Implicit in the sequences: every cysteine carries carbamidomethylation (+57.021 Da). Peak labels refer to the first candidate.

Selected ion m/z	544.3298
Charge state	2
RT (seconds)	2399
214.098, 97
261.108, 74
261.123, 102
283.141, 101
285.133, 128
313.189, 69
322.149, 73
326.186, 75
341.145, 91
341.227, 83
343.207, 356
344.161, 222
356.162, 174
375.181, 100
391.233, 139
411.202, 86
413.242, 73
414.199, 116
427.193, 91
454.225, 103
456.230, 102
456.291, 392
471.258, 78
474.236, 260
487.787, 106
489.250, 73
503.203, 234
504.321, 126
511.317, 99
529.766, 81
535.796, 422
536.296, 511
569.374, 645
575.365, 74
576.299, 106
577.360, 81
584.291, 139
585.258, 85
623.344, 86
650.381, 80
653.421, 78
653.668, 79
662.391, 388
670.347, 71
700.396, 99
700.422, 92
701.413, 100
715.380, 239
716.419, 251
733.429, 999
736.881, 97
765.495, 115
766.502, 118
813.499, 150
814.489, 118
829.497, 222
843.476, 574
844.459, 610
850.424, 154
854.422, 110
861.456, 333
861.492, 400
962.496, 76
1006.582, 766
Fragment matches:
* 313.189 = int(LQA)
* 391.233 = y3
* 487.787 = y9++
* 504.321 = y4
* 575.365 = y5
* 662.391 = y6
* 733.429 = y7
* 843.476 = y8-H2O
* 844.459 = y8-NH3
* 861.492 = y8
Best candidate: LLQASALMLK
Est. probability: 99%
Modifications: none
Intensity explained: 28%
Bond coverage: 7 of 9
Protein's organism: Caulobacter vibrioides
Measured neutral mass: 1086.645 Da
Probable second peptide in the scan: QM(+15.99)IMILAPR/2 at m/z 544.80, with y3 343.207, y4 456.291, y5 569.374, y6 700.422, y7 813.499

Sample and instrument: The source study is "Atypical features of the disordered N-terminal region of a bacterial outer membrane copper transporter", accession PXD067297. The sample material stems from Caulobacter vibrioides NA1000. Caulobacter vibrioides strains with mutated or truncated PcoB (outer membrane copper transporter) and PcoA were compared by proteomics of periplasmic/outer membrane fractions. The study asks how the PcoB N-terminal domain affects PcoA and PcoB abundance and stability. Digest: trypsin. Recorded on timsTOF Pro.